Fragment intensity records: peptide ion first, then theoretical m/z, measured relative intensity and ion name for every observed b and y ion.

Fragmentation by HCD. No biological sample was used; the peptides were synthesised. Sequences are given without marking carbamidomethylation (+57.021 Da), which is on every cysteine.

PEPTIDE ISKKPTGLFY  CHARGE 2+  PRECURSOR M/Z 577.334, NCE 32
182.0812 91 y1
201.1234 23 b2
329.1496 100 y2
329.2183 6 b3
413.2633 7 b8++
442.2336 2 y3
457.3133 13 b4
477.2764 10 y8++
486.7975 19 b9++
520.7924 29 y9++
600.3028 1 y5
655.4138 3 b6
697.3555 30 y6
712.4352 62 b7
825.5193 72 b8
953.5455 26 y8
972.5877 24 b9
1040.5775 49 y9

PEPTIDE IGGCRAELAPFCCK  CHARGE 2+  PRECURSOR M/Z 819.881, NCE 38
147.1128 16 y1
171.1128 2 b2
228.1343 1 b3
307.1435 58 y2
372.6765 4 b7++
388.1649 2 b4
429.2185 3 b8++
448.2119 1 y7++
464.7371 3 b9++
467.1741 52 y3
513.2635 4 b10++
544.2661 11 b5
614.2425 17 y4
615.3032 3 b6
711.2953 46 y5
744.3458 53 b7
763.3391 3 y13++
782.3324 11 y6
857.4298 36 b8
895.4164 2 y7
928.4669 100 b9
1025.5197 5 b10
1095.4962 2 y9
1172.5881 23 b11
1332.6188 7 b12

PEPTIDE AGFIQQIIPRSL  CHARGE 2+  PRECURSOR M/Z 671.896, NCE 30
132.1019 2 y1
276.1343 39 b3
375.2350 5 y3
389.2183 14 b4
472.2878 100 y4
477.7902 2 y8++
517.2769 8 b5
585.3719 36 y5
645.3355 9 b6
698.4559 28 y6
758.4196 10 b7
826.5145 35 y7
871.5036 4 b8
954.5731 35 y8
1067.6571 4 y9

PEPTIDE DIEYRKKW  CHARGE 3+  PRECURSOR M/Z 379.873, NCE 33
205.0972 34 y1
229.1183 8 b2
309.1977 2 y4++
333.1921 9 y2
390.7294 40 y5++
455.2507 100 y6++
461.2871 2 y3
467.2613 1 b7++
511.7927 9 y7++
617.3882 3 y4
780.4515 4 y5
909.4941 3 y6

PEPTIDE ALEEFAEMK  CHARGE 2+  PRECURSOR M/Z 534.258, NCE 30
147.1128 7 y1
185.1284 38 b2
278.1533 17 y2
313.1544 3 y5++
314.1711 6 b3
407.1959 9 y3
443.2137 2 b4
478.2330 16 y4
498.7390 3 y8++
625.3014 25 y5
754.3440 36 y6
883.3866 100 y7
996.4706 4 y8

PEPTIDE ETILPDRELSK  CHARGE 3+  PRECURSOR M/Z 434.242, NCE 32
147.1128 11 y1
234.1448 10 y2
316.6899 3 y5++
347.2289 3 y3
374.2034 2 y6++
422.7298 100 y7++
476.2715 2 y4
479.2718 25 y8++
535.8138 1 y9++
632.3726 7 y5
747.3995 9 y6
844.4523 33 y7
957.5364 2 y8

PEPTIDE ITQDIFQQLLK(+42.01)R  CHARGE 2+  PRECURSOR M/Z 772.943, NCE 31
175.1190 15 y1
215.1390 10 b2
343.1976 1 b3
345.2245 25 y2
458.2245 33 b4
458.3085 22 y3
487.7927 1 y7++
571.3086 4 b5
571.3926 20 y4
665.8775 2 y10++
699.4512 26 y5
718.3770 1 b6
827.5098 38 y6
974.5782 100 y7
1087.6622 22 y8
1202.6892 35 y9
1330.7478 15 y10
1431.7954 3 y11

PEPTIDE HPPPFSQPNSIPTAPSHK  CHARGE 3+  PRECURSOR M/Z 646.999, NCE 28
147.1128 2 y1
235.1190 7 b2
284.1717 1 y2
332.1717 3 b3
369.2007 27 y7++
425.7427 2 y8++
468.2565 12 y4
469.2587 2 y9++
501.7432 3 b9++
539.2936 5 y5
545.2593 15 b10++
574.8066 8 y11++
576.2929 6 b5
640.3413 6 y6
650.3276 2 b12++
663.3250 2 b6
737.3940 100 y7
791.3835 34 b7
850.4781 3 y8
852.9388 4 y16++
901.4652 2 y17++
937.5101 5 y9
1002.4792 2 b9
1089.5112 11 b10
1148.6058 4 y11
1202.5953 6 b11

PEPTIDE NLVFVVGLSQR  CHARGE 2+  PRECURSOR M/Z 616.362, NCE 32
175.1190 6 y1
228.1343 55 b2
303.1775 3 y2
327.2027 57 b3
390.2096 9 y3
474.2711 11 b4
503.2936 6 y4
560.3151 43 y5
573.3395 5 b5
659.3835 44 y6
758.4519 34 y7
905.5203 100 y8
1004.5887 38 y9

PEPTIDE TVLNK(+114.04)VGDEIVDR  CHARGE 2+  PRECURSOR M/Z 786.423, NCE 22
175.1190 11 y1
201.1234 17 b2
290.1459 8 y2
314.2074 8 b3
389.2143 10 y3
428.2504 10 b4
502.2984 8 y4
572.8015 6 y9++
629.8229 40 y10++
631.3409 6 y5
670.3882 18 b5
686.3650 100 y11++
735.8992 5 y12++
746.3679 9 y6
769.4567 29 b6
803.3893 67 y7
902.4578 46 y8
941.5051 8 b8
1144.5957 12 y9
1258.6385 19 y10
1282.7002 6 b11
1371.7227 11 y11
1397.7271 6 b12

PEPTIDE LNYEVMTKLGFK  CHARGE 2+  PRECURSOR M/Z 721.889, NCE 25
147.1128 14 y1
228.1343 79 b2
294.1812 8 y2
351.2027 18 y3
391.1976 29 b3
462.2728 6 y8++
464.2867 17 y4
520.2402 33 b4
526.7941 4 y9++
592.3817 13 y5
608.3257 100 y10++
619.3086 17 b5
665.3472 62 y11++
693.4294 31 y6
750.3491 7 b6
824.4698 85 y7
851.3968 3 b7
923.5383 77 y8
979.4918 3 b8
1052.5809 57 y9
1092.5758 8 b9
1149.5973 5 b10
1215.6442 67 y10
1296.6656 8 b11
1329.6871 4 y11